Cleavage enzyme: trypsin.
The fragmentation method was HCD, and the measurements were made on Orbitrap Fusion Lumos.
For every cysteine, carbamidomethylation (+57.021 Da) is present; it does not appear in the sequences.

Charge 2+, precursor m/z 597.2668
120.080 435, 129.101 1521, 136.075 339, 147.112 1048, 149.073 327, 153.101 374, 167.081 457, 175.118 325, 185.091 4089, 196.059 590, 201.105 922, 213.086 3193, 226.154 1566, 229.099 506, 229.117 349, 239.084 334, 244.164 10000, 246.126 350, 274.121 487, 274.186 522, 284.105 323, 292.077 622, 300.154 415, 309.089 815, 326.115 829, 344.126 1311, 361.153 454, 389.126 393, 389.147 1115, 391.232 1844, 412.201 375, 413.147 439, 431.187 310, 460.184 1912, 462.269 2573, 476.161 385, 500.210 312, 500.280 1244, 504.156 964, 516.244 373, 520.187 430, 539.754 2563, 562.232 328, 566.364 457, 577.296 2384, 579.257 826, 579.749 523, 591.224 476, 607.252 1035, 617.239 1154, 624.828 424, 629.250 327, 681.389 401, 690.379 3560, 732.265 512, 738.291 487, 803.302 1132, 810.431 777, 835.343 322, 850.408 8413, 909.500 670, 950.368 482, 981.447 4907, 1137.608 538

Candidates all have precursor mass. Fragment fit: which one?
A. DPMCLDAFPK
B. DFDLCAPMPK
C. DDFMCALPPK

Pick A, DPMCLDAFPK. Matched b and y fragment ions: 16 for A, 4 for B and 4 for C.

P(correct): 99%
What each peak is: 120.080 is Imm-F; 129.101 is y1-H2O; 147.112 is y1; 185.091 is a2; 201.105 is int. PM-CO; 213.086 is b2; 226.154 is y2-H2O; 229.099 is int. PM; 229.117 is int. LD; 244.164 is y2; 246.126 is int. CL-CO; 274.121 is int. CL; 292.077 is int. MC; 300.154 is int. LDA; 326.115 is b3-H2O; 344.126 is b3; 389.126 is int. PMC; 389.147 is int. CLD; 391.232 is y3; 431.187 is int. DAFP; 460.184 is int. CLDA; 462.269 is y4; 476.161 is a4; 504.156 is b4; 520.187 is int. MCLD; 539.754 is y9++; 577.296 is y5; 617.239 is b5; 690.379 is y6; 732.265 is b6; 803.302 is b7; 850.408 is y7; 950.368 is b8; 981.447 is y8